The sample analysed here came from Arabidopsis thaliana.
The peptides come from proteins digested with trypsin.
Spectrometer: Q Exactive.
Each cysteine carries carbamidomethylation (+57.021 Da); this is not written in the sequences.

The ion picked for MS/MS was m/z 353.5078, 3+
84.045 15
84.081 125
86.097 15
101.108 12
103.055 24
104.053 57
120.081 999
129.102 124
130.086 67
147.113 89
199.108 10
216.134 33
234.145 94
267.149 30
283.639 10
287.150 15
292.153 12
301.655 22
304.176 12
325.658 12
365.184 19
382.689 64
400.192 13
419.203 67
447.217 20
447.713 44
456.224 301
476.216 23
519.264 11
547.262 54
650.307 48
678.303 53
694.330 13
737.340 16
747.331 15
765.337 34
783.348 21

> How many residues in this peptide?
Residue count: 8.

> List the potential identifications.
* FFRDQMSK [99%]

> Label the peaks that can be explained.
  120.08 imm. F
  456.22 y7++
  84.08 imm. K-NH3
  129.10 y1-H2O+
  234.15 y2+
  147.11 y1+
  130.09 y1-NH3+
  419.20 internal FRD
  382.69 y6++
  104.05 imm. M
  547.26 internal FRDQ
  447.71 y7-NH3++
  216.13 y2-H2O+
  267.15 a2+
  476.22 y4-NH3+
  447.22 y7-H2O++
  365.18 y3+
  84.05 imm. Q-NH3
  400.19 internal RDQ
  694.33 b5+
  101.11 imm. K
  304.18 internal FR
  283.64 b4++